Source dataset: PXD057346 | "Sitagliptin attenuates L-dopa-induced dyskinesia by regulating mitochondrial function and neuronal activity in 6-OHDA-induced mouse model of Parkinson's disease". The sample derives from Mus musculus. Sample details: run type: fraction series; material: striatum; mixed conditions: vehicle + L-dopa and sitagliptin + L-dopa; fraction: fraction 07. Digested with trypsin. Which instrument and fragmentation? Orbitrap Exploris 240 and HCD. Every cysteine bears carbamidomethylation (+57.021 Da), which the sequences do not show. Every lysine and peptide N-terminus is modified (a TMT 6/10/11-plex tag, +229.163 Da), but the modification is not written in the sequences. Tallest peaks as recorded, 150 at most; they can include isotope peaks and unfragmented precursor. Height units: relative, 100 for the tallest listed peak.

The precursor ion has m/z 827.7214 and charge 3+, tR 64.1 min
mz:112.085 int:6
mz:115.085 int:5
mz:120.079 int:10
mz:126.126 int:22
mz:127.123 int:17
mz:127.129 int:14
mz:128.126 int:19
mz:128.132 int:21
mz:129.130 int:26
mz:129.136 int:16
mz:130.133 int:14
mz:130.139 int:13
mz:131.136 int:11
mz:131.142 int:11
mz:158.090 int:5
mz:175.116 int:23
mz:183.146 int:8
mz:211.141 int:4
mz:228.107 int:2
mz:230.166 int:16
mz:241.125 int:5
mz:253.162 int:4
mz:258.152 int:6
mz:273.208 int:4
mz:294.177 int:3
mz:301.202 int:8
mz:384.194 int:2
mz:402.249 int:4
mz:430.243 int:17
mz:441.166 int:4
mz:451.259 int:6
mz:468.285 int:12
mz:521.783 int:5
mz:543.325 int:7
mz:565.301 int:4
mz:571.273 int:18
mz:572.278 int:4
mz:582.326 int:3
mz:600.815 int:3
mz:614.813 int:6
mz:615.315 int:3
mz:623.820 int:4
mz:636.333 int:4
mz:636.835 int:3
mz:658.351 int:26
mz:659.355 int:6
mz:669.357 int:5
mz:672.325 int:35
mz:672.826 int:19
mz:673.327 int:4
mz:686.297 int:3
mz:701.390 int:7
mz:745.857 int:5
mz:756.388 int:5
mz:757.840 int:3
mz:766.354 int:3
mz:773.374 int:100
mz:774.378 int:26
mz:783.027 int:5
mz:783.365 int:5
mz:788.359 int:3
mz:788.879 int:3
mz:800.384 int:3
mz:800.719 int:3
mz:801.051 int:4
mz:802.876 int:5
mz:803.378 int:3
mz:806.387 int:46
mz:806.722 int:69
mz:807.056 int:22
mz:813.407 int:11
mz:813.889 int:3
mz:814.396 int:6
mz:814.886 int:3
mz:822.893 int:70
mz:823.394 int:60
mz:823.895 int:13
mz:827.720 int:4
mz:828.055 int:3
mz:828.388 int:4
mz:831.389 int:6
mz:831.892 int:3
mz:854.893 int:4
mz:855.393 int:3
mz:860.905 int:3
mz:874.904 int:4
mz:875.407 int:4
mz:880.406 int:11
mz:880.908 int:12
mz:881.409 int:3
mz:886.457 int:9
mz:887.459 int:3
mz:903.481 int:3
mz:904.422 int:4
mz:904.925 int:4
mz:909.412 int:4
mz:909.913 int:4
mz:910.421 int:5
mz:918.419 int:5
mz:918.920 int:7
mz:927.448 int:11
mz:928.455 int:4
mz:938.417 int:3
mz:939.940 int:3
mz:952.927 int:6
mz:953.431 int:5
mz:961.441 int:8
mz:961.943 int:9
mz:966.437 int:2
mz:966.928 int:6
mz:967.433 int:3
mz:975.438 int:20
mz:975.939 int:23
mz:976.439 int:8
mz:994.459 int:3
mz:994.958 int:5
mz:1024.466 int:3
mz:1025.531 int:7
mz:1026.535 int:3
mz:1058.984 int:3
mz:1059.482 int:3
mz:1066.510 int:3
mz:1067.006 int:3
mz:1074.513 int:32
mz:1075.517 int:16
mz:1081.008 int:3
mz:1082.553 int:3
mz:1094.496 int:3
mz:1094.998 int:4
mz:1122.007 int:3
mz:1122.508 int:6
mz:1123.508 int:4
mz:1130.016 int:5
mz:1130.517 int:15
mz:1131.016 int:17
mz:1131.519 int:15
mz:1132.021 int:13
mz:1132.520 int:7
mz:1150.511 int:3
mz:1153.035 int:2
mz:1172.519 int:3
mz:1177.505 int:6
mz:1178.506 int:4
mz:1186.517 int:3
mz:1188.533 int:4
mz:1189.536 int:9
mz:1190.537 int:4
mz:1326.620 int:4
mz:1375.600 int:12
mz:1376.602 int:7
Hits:
  AELDDLRGEDFNGSSNPLM[Oxidation]R (confident, 99%)
PTMs: oxidation on M19 | Molecular formula: C100[13C]4H166N29[15N]O38S | Monoisotopic mass: 2480.1805 Da | Backbone bonds with an ion: 16 of 19 | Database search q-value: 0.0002 | Protein match: Microtubule cross-linking factor 3 (Mtcl3, Q6NZL0) | Position in protein: 615-634 | Organism: Mus musculus | Neutral mass: 2480.142 Da | Order not fixed by the main ion series: G8-E9, P17-M19
Fragment matches:
imm R-NH3: 112.085
imm F: 120.079
reporter: 126.126
reporter: 127.123
reporter: 127.129
reporter: 128.126
reporter: 128.132
reporter: 129.130
reporter: 129.136
reporter: 130.133
reporter: 130.139
reporter: 131.136
reporter: 131.142
y1-NH3: 158.090
y1: 175.116
int. PL-CO: 183.146
int. PL: 211.141
whole tag: 230.166
y2-CH4SO: 258.152
a1: 273.208
b1: 301.202
a2: 402.249
b2: 430.243
y4-CH4SO: 468.285
b7 2+: 521.783
b3: 543.325
y5-CH4SO: 582.326
b9 2+: 614.813
b9 2+ 13C: 615.315
b4: 658.351
b4 13C: 659.355
y6-CH4SO: 669.357
b10 2+: 672.325
b10 2+ 13C: 672.826
b10 2+ 13C2: 673.327
b11 2+: 745.857
y7-CH4SO: 756.388
b5: 773.374
b5 13C: 774.378
b12 2+: 802.876
b12 2+ 13C: 803.378
p-CH4SO 3+: 806.387
p-CH4SO 3+ 13C: 806.722
p-CH4SO 3+ 13C2: 807.056
y8-CH4SO: 813.407
y15-CH4SO 2+: 822.893
y15-CH4SO 2+ 13C: 823.394
y15-CH4SO 2+ 13C2: 823.895
p 3+: 827.720
p 3+ 13C: 828.055
p 3+ 13C2: 828.388
b13 2+: 831.389
b13 2+ 13C: 831.892
y15 2+: 854.893
y15 2+ 13C: 855.393
b14 2+: 874.904
b14 2+ 13C: 875.407
b6: 886.457
b6 13C: 887.459
b15-H2O 2+: 909.412
b15-H2O 2+ 13C: 909.913
b15-H2O 2+ 13C2: 910.421
b15 2+: 918.419
b15 2+ 13C: 918.920
y9-CH4SO: 927.448
y9-CH4SO 13C: 928.455
b16-H2O 2+: 966.437
b16-NH3 2+: 966.928
b16-NH3 2+ 13C: 967.433
b16 2+: 975.438
b16 2+ 13C: 975.939
b16 2+ 13C2: 976.439
b7-NH3: 1025.531
b7-NH3 13C: 1026.535
y10-CH4SO: 1074.513
y10-CH4SO 13C: 1075.517
b8-NH3: 1082.553
y11-CH4SO: 1189.536
y11-CH4SO 13C: 1190.537
b10-NH3: 1326.620
y13-CH4SO: 1375.600
y13-CH4SO 13C: 1376.602